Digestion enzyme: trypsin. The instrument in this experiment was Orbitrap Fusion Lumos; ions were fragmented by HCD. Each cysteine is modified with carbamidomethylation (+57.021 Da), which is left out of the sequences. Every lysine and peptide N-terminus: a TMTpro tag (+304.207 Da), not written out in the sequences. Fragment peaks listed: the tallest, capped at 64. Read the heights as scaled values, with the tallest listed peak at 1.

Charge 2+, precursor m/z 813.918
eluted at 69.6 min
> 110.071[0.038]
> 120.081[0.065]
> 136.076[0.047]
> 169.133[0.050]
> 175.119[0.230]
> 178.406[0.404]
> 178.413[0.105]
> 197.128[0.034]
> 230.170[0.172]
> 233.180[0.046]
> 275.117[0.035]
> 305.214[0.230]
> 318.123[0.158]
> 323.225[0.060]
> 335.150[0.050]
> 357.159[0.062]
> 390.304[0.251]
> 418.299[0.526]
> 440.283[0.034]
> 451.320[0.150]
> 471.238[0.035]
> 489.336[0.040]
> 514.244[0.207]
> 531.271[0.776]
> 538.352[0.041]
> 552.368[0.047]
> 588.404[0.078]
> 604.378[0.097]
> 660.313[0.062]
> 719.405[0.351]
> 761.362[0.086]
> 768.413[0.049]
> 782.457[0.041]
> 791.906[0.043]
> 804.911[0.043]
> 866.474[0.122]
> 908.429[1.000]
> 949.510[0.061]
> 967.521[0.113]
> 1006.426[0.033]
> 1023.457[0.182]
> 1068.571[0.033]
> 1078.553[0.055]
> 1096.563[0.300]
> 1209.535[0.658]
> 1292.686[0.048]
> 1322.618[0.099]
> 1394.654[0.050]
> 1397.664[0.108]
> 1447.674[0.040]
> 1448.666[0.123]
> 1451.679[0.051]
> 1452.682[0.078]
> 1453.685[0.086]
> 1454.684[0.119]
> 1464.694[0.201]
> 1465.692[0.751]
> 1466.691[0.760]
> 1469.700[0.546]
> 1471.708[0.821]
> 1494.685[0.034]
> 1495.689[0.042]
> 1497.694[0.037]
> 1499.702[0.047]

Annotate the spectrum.
y1 (175.119) | y2 (335.150) | y4 (531.271) | y5 (660.313) | y6 (761.362) | y7 (908.429) | y8 (1023.457) | y9 (1209.535) | b1 (418.299) | b2 (604.378) | b3 (719.405) | b4 (866.474) | b5 (967.521) | b6 (1096.563) | b8 (1292.686) | y2-NH3 (318.123) | y4-NH3 (514.244) | y8-NH3 (1006.426) | b5-H2O (949.510) | b6-H2O (1078.553) | a1 (390.304) | a6 (1068.571) | parent-H2O++ (804.911) | PV-CO internal (169.133) | PV internal (197.128) | PVC internal (357.159) | imm F (120.081) | tag ion (305.214)

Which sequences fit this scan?
IWDFTEPVCR
Estimated confidence: almost certain, 99%

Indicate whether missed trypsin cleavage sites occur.
There are none.

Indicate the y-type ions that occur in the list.
y1, y2, y4, y5, y6, y7, y8 and y9.

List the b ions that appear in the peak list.
b1, b2, b3, b4, b5, b6 and b8.